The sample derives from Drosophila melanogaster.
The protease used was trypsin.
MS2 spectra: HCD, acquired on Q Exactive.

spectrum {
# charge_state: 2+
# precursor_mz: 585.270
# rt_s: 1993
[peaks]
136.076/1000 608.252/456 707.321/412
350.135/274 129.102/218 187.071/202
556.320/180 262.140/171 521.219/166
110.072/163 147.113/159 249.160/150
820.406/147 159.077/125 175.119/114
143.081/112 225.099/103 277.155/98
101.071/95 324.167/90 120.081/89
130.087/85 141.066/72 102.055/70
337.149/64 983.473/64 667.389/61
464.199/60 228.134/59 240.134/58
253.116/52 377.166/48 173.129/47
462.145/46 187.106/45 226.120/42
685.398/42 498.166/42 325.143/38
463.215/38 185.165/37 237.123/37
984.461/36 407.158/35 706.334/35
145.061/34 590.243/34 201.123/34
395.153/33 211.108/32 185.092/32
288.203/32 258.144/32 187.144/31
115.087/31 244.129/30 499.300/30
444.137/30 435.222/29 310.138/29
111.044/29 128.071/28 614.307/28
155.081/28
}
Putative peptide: GEYLVSGSDDK
How sure: near certain
Next best: none
Matched intensity: 66%; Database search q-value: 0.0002; From protein: Ribosome biogenesis protein BOP1 homolog (CG5033, Q7K0Y1)
Peaks accounted for: 102.06 imm(E), 129.10 y1-18, 130.09 y1-17, 136.08 imm(Y), 145.06 int. SG, 147.11 y1, 159.08 a2, 187.07 b2, 187.11 int. VS, 244.13 y2-18, 249.16 int. YL-28, 262.14 y2, 277.16 int. YL, 350.14 b3, 377.17 y3, 435.22 a4, 463.22 b4, 464.20 y4, 521.22 y5, 590.24 y6-18, 608.25 y6, 706.33 b7, 707.32 y7, 820.41 y8, 983.47 y9